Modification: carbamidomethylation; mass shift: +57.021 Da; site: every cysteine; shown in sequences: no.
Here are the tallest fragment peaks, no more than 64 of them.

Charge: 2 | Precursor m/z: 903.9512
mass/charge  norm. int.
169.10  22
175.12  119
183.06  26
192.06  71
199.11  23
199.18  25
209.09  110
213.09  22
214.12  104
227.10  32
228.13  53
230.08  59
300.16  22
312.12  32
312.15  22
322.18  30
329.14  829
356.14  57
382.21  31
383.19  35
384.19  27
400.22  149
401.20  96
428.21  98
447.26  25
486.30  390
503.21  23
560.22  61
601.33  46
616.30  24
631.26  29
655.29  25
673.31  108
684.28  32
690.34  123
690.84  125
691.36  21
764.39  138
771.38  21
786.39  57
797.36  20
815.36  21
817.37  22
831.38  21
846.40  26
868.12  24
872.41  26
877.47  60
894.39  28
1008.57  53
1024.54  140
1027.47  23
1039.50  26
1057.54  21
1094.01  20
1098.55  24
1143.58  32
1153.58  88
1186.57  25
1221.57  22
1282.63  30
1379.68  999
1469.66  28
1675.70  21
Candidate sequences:
* VNDVPEEFLYN[+0.9840]PLTR, 0.99
Modified residues: deamidation on N11; Chemical formula: C82H123N19O27; Calculated monoisotopic mass: 1805.8836 Da; Protein's organism: Homo sapiens; Order not shown by the fragments: V1-N2, P12-T14
Assignments: 175.12 [y1], 486.30 [y4], 601.33 [y5], 764.39 [y6], 877.47 [y7], 1024.54 [y8], 1153.58 [y9], 1282.63 [y10], 1379.68 [y11], 690.34 [y11++], 214.12 [b2], 329.14 [b3], 428.21 [b4], 312.12 [b3-NH3], 400.22 [a4], 199.11 [internal-PE-CO], 209.09 [internal-PE-H2O], 213.09 [internal-N[+0.9840]P], 227.10 [internal-PE], 230.08 [internal-ND], 312.15 [internal-DVP], 356.14 [internal-PEE], 503.21 [internal-PEEF], 616.30 [internal-PEEFL], 690.84 [y11++ isotope]

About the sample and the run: Organism of origin: Homo sapiens. Sample conditions: run type: fraction series; strain: Jurkat; material: cell lysate; extract: ubiquitinated peptides (COFRADIC enrichment); method: Q Exactive. Proteins were subjected to digestion with trypsin. Frag. method: HCD.